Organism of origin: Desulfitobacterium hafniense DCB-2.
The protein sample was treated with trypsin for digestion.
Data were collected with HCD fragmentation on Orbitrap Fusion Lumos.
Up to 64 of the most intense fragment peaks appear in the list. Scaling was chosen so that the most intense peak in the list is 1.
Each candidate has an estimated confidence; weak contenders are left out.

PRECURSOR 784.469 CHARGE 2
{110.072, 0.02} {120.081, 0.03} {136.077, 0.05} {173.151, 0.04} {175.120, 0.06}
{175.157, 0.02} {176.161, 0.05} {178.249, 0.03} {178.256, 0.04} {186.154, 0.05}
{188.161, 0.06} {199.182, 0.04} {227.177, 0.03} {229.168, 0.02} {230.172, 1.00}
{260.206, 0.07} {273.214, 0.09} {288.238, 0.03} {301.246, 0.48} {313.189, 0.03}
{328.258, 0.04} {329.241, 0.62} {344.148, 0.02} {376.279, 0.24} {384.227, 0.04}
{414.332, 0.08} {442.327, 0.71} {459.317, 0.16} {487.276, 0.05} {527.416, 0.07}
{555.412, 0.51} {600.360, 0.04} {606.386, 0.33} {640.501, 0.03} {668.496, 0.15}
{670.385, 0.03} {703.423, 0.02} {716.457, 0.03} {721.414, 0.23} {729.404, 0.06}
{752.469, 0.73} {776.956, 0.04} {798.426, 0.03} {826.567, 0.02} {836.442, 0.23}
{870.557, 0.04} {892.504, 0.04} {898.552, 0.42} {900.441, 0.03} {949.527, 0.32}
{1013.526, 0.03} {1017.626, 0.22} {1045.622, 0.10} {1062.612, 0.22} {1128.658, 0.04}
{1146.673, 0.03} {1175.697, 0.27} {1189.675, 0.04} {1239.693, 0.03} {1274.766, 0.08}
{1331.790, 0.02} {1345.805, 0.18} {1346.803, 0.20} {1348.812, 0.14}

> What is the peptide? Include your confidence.
(+229.16)-VLIIDDFM(+15.99)K(+229.16) (confidence 99%)

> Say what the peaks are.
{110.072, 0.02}[?] {120.081, 0.03}[Imm-F] {136.077, 0.05}[?] {173.151, 0.04}[?] {175.120, 0.06}[?]
{175.157, 0.02}[?] {176.161, 0.05}[?] {178.249, 0.03}[?] {178.256, 0.04}[?] {186.154, 0.05}[?]
{188.161, 0.06}[?] {199.182, 0.04}[?] {227.177, 0.03}[?] {229.168, 0.02}[?] {230.172, 1.00}[intact tag]
{260.206, 0.07}[?] {273.214, 0.09}[?] {288.238, 0.03}[?] {301.246, 0.48}[a1+] {313.189, 0.03}[?]
{328.258, 0.04}[?] {329.241, 0.62}[b1+] {344.148, 0.02}[internal IDD] {376.279, 0.24}[y1+] {384.227, 0.04}[?]
{414.332, 0.08}[a2+] {442.327, 0.71}[b2+] {459.317, 0.16}[y2-CH4SO+] {487.276, 0.05}[?] {527.416, 0.07}[a3+]
{555.412, 0.51}[b3+] {600.360, 0.04}[?] {606.386, 0.33}[y3-CH4SO+] {640.501, 0.03}[a4+] {668.496, 0.15}[b4+]
{670.385, 0.03}[y3+] {703.423, 0.02}[?] {716.457, 0.03}[?] {721.414, 0.23}[y4-CH4SO+] {729.404, 0.06}[?]
{752.469, 0.73}[precursor-CH4SO++] {776.956, 0.04}[?] {798.426, 0.03}[?] {826.567, 0.02}[?] {836.442, 0.23}[y5-CH4SO+]
{870.557, 0.04}[a6+] {892.504, 0.04}[?] {898.552, 0.42}[b6+] {900.441, 0.03}[y5+] {949.527, 0.32}[y6-CH4SO+]
{1013.526, 0.03}[y6+] {1017.626, 0.22}[a7+] {1045.622, 0.10}[b7+] {1062.612, 0.22}[y7-CH4SO+] {1128.658, 0.04}[b8-CH4SO+]
{1146.673, 0.03}[?] {1175.697, 0.27}[y8-CH4SO+] {1189.675, 0.04}[?] {1239.693, 0.03}[y8+] {1274.766, 0.08}[?]
{1331.790, 0.02}[?] {1345.805, 0.18}[?] {1346.803, 0.20}[?] {1348.812, 0.14}[?]

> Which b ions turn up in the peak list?
b1, b2, b3, b4, b6 and b7.

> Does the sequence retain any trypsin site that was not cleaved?
None present.

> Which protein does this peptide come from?
Purine operon repressor, PurR (Dhaf_0089, B8FY53), residues 200 to 208.